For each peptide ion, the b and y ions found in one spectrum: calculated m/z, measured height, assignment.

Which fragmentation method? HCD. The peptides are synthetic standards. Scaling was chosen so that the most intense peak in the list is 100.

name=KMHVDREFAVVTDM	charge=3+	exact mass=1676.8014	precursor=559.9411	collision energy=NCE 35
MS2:
150.058 / 72 y1,
260.143 / 3 b2,
265.085 / 38 y2,
366.133 / 6 y3,
397.202 / 12 b3,
448.724 / 2 b7^2+,
496.270 / 3 b4,
522.258 / 11 b8^2+,
557.777 / 77 b9^2+,
607.311 / 100 b10^2+,
611.297 / 1 b5,
656.845 / 24 b11^2+,
707.369 / 5 b12^2+,
764.882 / 9 b13^2+,
1043.509 / 1 b8,
1114.546 / 7 b9,
1213.615 / 5 b10

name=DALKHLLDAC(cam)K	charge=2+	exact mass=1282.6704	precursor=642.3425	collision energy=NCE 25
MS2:
147.113 / 29 y1,
187.071 / 14 b2,
300.155 / 16 b3,
307.143 / 32 y2,
378.181 / 50 y3,
428.250 / 9 b4,
428.721 / 11 y7^2+,
492.768 / 35 y8^2+,
493.208 / 19 y4,
549.310 / 37 y9^2+,
565.309 / 8 b5,
569.290 / 16 b10^2+,
584.829 / 56 y10^2+,
606.292 / 26 y5,
678.393 / 18 b6,
719.376 / 37 y6,
791.477 / 17 b7,
856.435 / 100 y7,
906.504 / 41 b8,
977.541 / 15 b9,
984.530 / 15 y8,
1137.572 / 10 b10

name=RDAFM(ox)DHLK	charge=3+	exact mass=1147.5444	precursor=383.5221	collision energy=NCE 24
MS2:
147.113 / 17 y1,
199.132 / 12 y3^2+,
245.624 / 2 b4^2+,
256.645 / 3 y4^2+,
260.197 / 15 y2,
272.135 / 18 b2,
319.142 / 5 b5^2+,
330.163 / 9 y5^2+,
343.172 / 100 b3,
397.256 / 16 y3,
403.697 / 5 y6^2+,
439.215 / 3 y7^2+,
445.185 / 23 b7^2+,
490.241 / 70 b4,
501.727 / 7 b8^2+,
512.283 / 36 y4,
637.276 / 3 b5,
659.318 / 21 y5,
752.303 / 8 b6,
806.387 / 1 y6,
889.362 / 3 b7

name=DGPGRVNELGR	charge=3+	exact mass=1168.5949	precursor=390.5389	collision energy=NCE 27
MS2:
173.056 / 10 b2,
173.116 / 1 y3^2+,
175.119 / 4 y1,
232.140 / 24 y2,
345.224 / 22 y3,
422.243 / 4 y7^2+,
450.754 / 98 y8^2+,
474.267 / 10 y4,
499.281 / 100 y9^2+,
527.791 / 11 y10^2+,
588.310 / 6 y5,
687.378 / 2 y6

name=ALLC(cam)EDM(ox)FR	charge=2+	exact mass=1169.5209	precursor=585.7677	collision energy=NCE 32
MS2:
175.119 / 7 y1,
185.128 / 86 b2,
298.213 / 11 b3,
322.187 / 6 y2,
437.165 / 37 y6^2+,
469.223 / 13 y3,
493.707 / 20 y7^2+,
550.249 / 2 y8^2+,
584.250 / 24 y4,
713.292 / 61 y5,
873.323 / 100 y6,
986.407 / 50 y7

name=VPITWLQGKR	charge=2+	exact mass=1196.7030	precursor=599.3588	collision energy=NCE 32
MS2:
175.119 / 22 y1,
197.128 / 25 b2,
310.213 / 4 b3,
360.235 / 8 y3,
394.232 / 2 y6^2+,
411.260 / 8 b4,
444.756 / 10 y7^2+,
488.294 / 14 y4,
501.298 / 6 y8^2+,
549.825 / 100 y9^2+,
601.378 / 21 y5,
787.457 / 31 y6,
888.505 / 70 y7,
1001.589 / 36 y8,
1098.642 / 11 y9

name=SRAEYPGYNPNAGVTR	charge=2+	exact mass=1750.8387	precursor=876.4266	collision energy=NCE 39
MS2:
175.119 / 86 y1,
244.140 / 28 b2,
276.167 / 16 y2,
432.257 / 18 y4,
444.220 / 60 b4,
503.294 / 12 y5,
607.283 / 47 b5,
714.389 / 58 y7,
761.358 / 18 b7,
828.432 / 14 y8,
924.421 / 21 b8,
991.496 / 12 y9,
1038.464 / 61 b9,
1048.517 / 21 y10,
1145.570 / 100 y11,
1308.633 / 19 y12,
1508.713 / 19 y14

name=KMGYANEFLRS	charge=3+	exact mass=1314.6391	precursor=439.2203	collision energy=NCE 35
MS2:
106.050 / 10 y1,
260.143 / 4 b2,
261.655 / 4 y4^2+,
262.151 / 24 y2,
317.164 / 4 b3,
375.235 / 100 y3,
480.228 / 22 b4,
522.303 / 49 y4,
551.265 / 14 b5,
651.346 / 15 y5,
665.308 / 8 b6,
765.389 / 4 y6,
794.350 / 4 b7

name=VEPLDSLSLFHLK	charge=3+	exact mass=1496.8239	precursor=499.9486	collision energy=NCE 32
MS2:
147.113 / 11 y1,
229.118 / 100 b2,
260.197 / 23 y2,
272.666 / 4 y4^2+,
326.171 / 62 b3,
329.208 / 6 y5^2+,
372.724 / 8 y6^2+,
397.256 / 43 y3,
472.782 / 4 y8^2+,
530.295 / 13 y9^2+,
544.324 / 55 y4,
586.837 / 11 y10^2+,
635.364 / 72 y11^2+,
641.314 / 8 b6,
657.408 / 28 y5,
744.440 / 85 y6,
857.524 / 19 y7,
944.556 / 30 y8,
1059.583 / 77 y9,
1172.667 / 25 y10

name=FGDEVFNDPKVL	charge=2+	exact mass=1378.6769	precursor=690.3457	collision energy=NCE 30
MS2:
132.102 / 4 y1,
205.097 / 17 b2,
231.170 / 13 y2,
320.124 / 43 b3,
359.265 / 8 y3,
449.167 / 37 b4,
456.318 / 100 y4,
548.235 / 24 b5,
571.345 / 9 y5,
624.798 / 3 b11^2+,
685.388 / 17 y6,
695.304 / 6 b6,
809.346 / 2 b7,
832.456 / 57 y7,
924.373 / 15 b8,
931.525 / 23 y8,
1060.567 / 10 y9,
1149.521 / 2 b10,
1175.594 / 11 y10,
1232.616 / 13 y11,
1248.589 / 2 b11